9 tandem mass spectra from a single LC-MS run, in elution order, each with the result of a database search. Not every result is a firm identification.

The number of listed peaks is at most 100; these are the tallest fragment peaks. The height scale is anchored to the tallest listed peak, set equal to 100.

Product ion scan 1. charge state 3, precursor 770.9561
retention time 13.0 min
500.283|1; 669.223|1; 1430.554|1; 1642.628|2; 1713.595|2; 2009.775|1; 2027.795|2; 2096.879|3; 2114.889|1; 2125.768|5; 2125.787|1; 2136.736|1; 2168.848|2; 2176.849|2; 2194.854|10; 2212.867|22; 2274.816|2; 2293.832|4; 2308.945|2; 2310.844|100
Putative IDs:
1. ERDTS(ph)PDKGELVS(ph)DEEEDT: toss-up, 40%
2. ERDTS(ph)PDKGELVSDEEEDT(ph): long shot, 15%
3. ERDT(ph)SPDKGELVS(ph)DEEEDT: long shot, 5%
Same sequence; the site is what is uncertain.
Annotation, taking the likeliest candidate: b(5) = 669.223, y(12) = 1430.554, y(14) = 1642.628, precursor = 2310.844

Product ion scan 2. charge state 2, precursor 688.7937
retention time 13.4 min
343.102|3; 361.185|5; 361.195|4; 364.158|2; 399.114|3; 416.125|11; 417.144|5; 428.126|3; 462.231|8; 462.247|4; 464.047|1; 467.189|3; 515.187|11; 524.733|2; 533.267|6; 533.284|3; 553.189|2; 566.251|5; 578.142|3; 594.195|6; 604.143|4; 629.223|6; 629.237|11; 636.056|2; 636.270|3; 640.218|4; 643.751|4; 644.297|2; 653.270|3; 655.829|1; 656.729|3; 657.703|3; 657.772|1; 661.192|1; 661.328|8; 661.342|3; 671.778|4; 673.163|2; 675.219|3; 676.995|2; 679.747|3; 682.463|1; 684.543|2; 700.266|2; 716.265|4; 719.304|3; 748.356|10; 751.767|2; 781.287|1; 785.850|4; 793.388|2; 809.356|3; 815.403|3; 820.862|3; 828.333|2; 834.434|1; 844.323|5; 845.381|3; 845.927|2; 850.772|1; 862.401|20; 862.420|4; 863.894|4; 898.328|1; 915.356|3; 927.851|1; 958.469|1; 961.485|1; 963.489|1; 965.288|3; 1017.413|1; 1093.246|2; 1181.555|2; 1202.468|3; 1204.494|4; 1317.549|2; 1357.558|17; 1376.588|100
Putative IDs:
1. ATY(ph)VNSQATGER: near certain, 99%
Modifications: phosphorylation on Y3 | Share of listed intensity explained: 57%
Annotation: y(3) = 361.185, b(3) = 416.125, y(4) = 462.231, b(4) = 515.187, y(5) = 533.267, b(5) = 629.237, y(6)-NH3 = 644.297, y(11)^2+ = 653.270, y(6) = 661.328, b(6) = 716.265, y(7) = 748.356, b(7) = 844.323, y(8)-NH3 = 845.381, y(8) = 862.401, b(8)-NH3 = 898.328, b(8) = 915.356, y(9) = 961.485, b(11) = 1202.468, y(10) = 1204.494, precursor = 1376.588

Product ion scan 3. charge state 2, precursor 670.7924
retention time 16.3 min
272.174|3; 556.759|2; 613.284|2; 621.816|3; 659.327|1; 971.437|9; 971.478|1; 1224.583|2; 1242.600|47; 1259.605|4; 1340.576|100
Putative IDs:
1. RSSAWAEGGS(ph)PR: toss-up, 60%
Annotation: y(2) = 272.174, b(6) = 659.327, b(10)-H3PO4 = 971.437, precursor = 1340.576

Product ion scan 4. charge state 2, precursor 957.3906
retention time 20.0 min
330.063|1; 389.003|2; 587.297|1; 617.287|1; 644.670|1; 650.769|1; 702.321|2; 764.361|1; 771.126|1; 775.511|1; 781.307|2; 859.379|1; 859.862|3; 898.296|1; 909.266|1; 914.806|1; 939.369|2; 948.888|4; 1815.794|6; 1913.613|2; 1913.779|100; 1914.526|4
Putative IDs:
1. GSGGS(ph)SGDELREDDEPVK: long shot, 20%
2. GSGGSS(ph)GDELREDDEPVK: long shot, 20%
3. GS(ph)GGSSGDELREDDEPVK: long shot, 15%
Same sequence; the site is what is uncertain.
Annotation, taking the likeliest candidate: y(5) = 587.297, y(6) = 702.321, precursor-NH3^2+ = 948.888, precursor = 1913.779

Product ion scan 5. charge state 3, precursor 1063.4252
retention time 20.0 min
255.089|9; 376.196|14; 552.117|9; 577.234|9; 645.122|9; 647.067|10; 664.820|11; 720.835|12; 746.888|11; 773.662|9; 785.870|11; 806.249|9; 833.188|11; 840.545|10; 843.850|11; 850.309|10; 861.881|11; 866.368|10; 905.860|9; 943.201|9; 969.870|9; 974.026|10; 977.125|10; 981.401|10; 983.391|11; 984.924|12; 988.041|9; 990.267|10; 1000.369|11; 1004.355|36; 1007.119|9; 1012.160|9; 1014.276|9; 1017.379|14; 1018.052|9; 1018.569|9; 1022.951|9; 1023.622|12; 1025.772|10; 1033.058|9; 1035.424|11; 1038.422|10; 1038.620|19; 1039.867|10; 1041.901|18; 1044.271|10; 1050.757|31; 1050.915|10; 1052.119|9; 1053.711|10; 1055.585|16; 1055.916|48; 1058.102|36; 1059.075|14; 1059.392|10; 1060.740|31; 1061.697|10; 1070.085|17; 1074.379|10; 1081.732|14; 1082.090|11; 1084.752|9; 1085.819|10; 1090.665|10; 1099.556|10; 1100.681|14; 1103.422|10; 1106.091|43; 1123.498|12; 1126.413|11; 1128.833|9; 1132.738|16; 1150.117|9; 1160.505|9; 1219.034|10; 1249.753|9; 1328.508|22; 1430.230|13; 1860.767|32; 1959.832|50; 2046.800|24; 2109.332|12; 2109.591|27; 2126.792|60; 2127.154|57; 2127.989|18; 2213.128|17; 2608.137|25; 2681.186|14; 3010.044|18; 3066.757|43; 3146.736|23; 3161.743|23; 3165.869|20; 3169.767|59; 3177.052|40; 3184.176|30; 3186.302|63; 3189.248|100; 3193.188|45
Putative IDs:
1. GS(ph)QGGGGGGSSSSSVVSSGGDEGYGTGGGGSSATSGGR: long shot, 30%
2. GSQGGGGGGS(ph)SSSSVVSSGGDEGYGTGGGGSSATSGGR: long shot, 15%
3. GSQGGGGGGSS(ph)SSSVVSSGGDEGYGTGGGGSSATSGGR: long shot, 10%
Same sequence; the site is what is uncertain.
Annotation, taking the likeliest candidate: y(4) = 376.196, y(20)^2+ = 843.850, y(27)^2+ = 1160.505, b(16) = 1328.508, y(22) = 1860.767, y(23) = 1959.832, y(31) = 2608.137

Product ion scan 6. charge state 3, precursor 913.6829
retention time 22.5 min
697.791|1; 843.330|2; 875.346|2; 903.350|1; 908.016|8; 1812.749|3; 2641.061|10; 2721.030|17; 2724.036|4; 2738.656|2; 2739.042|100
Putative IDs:
1. EEKES(ph)EDKPEIEDVGS(ph)DEEEEK: toss-up, 60%
Annotation: b(11)^2+ = 697.791, precursor-NH3^3+ = 908.016, y(15) = 1812.749, precursor = 2739.042

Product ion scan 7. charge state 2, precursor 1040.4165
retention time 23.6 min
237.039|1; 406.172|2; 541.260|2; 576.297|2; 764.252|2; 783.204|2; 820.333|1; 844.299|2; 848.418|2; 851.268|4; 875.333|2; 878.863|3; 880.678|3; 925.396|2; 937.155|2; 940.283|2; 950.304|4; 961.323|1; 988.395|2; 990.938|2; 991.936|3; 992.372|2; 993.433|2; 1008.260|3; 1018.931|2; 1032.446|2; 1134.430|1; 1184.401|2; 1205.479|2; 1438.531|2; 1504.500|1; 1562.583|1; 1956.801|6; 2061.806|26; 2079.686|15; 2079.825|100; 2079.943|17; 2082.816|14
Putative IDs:
1. EESRDEESPY(ph)ATSLYHS: long shot, 25%
2. EESRDEES(ph)PYATSLYHS: long shot, 20%
3. EESRDEESPYATS(ph)LYHS: long shot, 5%
Same sequence; the site is what is uncertain.
Annotation, taking the likeliest candidate: y(3) = 406.172, b(7) = 875.333, y(10) = 1205.479, b(16)-H2O = 1956.801, precursor = 2079.825

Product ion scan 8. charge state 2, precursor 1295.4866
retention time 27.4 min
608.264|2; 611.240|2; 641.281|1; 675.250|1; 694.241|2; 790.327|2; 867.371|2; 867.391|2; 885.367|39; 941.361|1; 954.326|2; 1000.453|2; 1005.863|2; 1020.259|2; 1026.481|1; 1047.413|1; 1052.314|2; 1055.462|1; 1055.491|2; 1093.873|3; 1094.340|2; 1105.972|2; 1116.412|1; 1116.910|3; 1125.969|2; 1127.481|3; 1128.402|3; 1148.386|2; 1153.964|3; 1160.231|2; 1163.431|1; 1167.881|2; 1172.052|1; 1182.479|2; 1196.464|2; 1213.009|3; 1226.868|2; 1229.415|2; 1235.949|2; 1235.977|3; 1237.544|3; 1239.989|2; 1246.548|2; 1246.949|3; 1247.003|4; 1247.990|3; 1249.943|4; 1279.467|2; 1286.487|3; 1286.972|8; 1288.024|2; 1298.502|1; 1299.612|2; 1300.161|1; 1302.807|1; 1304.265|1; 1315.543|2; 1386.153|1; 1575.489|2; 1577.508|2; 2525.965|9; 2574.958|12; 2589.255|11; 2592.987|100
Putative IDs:
1. QASASYDS(ph)EEEEEGLPM(ox)SYDEK: toss-up, 50%
2. QASASY(ph)DSEEEEEGLPM(ox)SYDEK: long shot, 30%
3. QASAS(ph)YDSEEEEEGLPM(ox)SYDEK: long shot, 10%
Same sequence; the site is what is uncertain.
Annotation, taking the likeliest candidate: b(6) = 608.264, y(5) = 641.281, y(7)-H2O = 867.371, y(7) = 885.367, y(9) = 1055.462, y(18)^2+ = 1116.910, b(10) = 1148.386, y(21)-H3PO4^2+ = 1182.479, precursor-H2O^2+ = 1286.487, precursor-NH3^2+ = 1286.972, b(14)-NH3 = 1575.489

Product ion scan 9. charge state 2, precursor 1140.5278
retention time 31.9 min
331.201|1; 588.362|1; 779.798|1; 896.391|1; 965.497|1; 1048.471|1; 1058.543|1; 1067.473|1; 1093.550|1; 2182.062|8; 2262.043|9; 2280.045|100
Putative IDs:
1. SPSTTYLHT(ph)PTPSEDAAIPSK: long shot, 30%
2. S(ph)PSTTYLHTPTPSEDAAIPSK: long shot, 5%
3. SPSTTY(ph)LHTPTPSEDAAIPSK: long shot, 5%
4. SPSTTYLHTPTPS(ph)EDAAIPSK: long shot, 5%
Same sequence; the site is what is uncertain.
Annotation, taking the likeliest candidate: y(3) = 331.201, y(19)^2+ = 1048.471, b(20)^2+ = 1067.473, precursor = 2280.045

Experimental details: The sample was taken from Homo sapiens. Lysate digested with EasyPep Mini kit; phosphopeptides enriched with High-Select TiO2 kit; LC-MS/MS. Enzyme used for proteolysis: trypsin.